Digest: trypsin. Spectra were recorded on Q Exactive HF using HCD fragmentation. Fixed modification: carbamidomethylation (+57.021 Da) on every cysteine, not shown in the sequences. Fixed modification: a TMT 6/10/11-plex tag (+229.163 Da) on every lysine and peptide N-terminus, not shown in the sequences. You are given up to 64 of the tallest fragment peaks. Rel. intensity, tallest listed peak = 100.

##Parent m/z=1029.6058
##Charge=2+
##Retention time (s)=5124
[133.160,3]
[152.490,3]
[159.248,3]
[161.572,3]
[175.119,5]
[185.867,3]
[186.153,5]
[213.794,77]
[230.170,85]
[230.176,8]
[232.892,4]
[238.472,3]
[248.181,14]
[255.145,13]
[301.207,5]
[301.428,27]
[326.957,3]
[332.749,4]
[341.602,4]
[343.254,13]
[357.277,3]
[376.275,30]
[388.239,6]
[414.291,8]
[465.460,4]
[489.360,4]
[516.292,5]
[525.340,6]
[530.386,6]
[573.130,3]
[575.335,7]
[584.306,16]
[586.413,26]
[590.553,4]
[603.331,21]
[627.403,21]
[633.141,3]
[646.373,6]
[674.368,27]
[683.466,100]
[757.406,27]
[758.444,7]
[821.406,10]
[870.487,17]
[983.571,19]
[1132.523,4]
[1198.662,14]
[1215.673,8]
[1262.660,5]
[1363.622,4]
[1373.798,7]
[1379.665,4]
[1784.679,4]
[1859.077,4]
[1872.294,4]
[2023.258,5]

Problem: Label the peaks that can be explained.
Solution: 230.170: tag ion; 301.207: b1+; 376.275: y1+; 388.239: b2+; 489.360: y2+; 575.335: a4+; 586.413: y3+; 603.331: b4+; 646.373: a5+; 674.368: b5+; 683.466: y4+; 757.406: b6-CH4SO+; 821.406: b6+; 870.487: b7-CH4SO+; 983.571: b8-CH4SO+; 1198.662: b11-CH4SO+; 1262.660: b11+

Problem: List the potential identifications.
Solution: ASTNAM[Oxidation]LISAGLPPLK
How sure: near certain, 99%
Alternative assignments: -

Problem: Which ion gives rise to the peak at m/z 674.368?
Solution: Identity of m/z 674.368: b5+ - the first 5 residues (ASTNA), charge 1+.

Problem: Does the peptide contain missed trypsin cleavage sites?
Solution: No site was missed.

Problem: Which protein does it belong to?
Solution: ATP-dependent RNA helicase DHX15 (Dhx15, O35286), residues 63 to 78.

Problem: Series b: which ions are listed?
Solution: b1, b2, b4, b5, b6 and b11.